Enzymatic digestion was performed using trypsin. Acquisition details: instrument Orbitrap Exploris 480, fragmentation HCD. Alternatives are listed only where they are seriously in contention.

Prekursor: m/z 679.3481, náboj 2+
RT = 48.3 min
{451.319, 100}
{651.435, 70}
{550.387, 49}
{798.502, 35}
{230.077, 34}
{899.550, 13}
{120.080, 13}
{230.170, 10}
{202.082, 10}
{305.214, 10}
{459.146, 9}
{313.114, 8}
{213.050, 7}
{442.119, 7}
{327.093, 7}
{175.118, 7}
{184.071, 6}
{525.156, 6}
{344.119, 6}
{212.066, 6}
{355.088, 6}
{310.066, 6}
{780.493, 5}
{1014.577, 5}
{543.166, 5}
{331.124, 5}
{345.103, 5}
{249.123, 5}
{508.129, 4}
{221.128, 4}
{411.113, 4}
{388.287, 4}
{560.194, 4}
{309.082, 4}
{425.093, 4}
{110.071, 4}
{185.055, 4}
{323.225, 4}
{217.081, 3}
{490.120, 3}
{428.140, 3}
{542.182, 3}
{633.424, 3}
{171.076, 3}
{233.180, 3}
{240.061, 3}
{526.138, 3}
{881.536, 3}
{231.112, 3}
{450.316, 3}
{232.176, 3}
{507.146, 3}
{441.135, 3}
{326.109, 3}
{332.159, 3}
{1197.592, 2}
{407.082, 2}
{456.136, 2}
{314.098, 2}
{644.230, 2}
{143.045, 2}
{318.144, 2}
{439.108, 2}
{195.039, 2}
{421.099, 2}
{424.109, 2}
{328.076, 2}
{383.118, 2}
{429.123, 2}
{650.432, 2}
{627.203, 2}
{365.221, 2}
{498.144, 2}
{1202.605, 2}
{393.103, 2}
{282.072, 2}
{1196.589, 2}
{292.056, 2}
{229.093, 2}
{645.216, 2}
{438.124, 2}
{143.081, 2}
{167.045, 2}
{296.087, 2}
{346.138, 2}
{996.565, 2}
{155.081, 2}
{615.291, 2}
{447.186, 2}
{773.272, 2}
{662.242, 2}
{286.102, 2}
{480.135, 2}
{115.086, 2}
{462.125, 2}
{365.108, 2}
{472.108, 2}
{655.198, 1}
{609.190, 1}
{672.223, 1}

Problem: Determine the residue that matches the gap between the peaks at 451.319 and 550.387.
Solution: For a gap of 99.068, the match is valine (V), with residue mass 99.068.

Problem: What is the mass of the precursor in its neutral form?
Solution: 1356.682 Da, which is the difference m/z − 1.00728 multiplied by 2.

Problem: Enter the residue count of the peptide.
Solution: 9 residues.

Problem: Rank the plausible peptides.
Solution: NDNDTFTVK[+304.2071], confident

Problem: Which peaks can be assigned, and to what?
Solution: 451.319 is y1, 651.435 is y3, 550.387 is y2, 798.502 is y4, 230.077 is b2, 899.550 is y5, 120.080 is imm. F, 202.082 is a2, 305.214 is cleaved tag, 459.146 is b4, 313.114 is int(NDT-H2O), 213.050 is b2-NH3, 442.119 is b4-NH3, 327.093 is b3-NH3, 344.119 is b3, 212.066 is b2-H2O, 780.493 is y4-H2O, 1014.577 is y6, 543.166 is b5-NH3, 331.124 is int(NDT), 345.103 is int(DND), 249.123 is int(TF), 221.128 is int(TF-CO), 560.194 is b5, 217.081 is int(DT), 542.182 is b5-H2O, 633.424 is y3-H2O, 881.536 is y5-H2O, 231.112 is int(TF-H2O), 441.135 is b4-H2O, 326.109 is b3-H2O, 996.565 is y6-H2O

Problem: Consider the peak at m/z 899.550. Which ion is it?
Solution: Ion: y5. m/z: 899.550. Corresponds to the last 5 residues (TFTVK), charge 1+.

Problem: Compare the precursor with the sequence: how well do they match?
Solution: Theory gives m/z 679.3496; the error is then -2.2 ppm.

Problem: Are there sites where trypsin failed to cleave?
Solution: No missed sites.

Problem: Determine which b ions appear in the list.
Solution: b2, b3, b4 and b5.